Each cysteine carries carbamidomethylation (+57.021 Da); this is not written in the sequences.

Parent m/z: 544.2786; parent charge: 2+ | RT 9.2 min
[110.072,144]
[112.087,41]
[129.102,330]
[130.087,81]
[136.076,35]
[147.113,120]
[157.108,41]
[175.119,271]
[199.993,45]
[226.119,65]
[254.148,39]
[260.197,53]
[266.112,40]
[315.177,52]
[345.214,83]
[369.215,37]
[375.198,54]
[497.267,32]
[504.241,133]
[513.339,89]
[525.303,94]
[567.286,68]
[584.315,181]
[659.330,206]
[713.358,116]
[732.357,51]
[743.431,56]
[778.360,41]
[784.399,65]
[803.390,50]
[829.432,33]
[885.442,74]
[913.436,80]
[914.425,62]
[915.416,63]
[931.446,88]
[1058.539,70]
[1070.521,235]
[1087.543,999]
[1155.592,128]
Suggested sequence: RQALDEAER 99%
Formula: C43H74N16O17
Calculated monoisotopic mass: 1086.5418 Da
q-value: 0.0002
Protein: Alpha-actinin, sarcomeric (LOC725782, A0A7M7MQ39)
Location: 523-531
Measured neutral mass: 1086.543 Da
Peaks accounted for: y1+ at 175.12, y3+ at 375.20, y4+ at 504.24, y6+ at 732.36, y7+ at 803.39, y8+ at 931.45, b5+ at 584.32, b6+ at 713.36, b7+ at 784.40, b8+ at 913.44, y1-H2O+ at 157.11, y8-NH3+ at 914.43, b5-NH3+ at 567.29, a8+ at 885.44, prec+ at 1087.54, imm(R-NH3) at 112.09

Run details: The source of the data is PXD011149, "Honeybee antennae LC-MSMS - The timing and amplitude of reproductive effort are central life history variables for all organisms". The biological material was derived from Apis mellifera. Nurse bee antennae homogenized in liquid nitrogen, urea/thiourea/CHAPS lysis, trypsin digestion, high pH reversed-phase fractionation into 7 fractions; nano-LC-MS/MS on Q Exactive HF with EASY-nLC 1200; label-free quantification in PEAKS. Digestion enzyme: trypsin.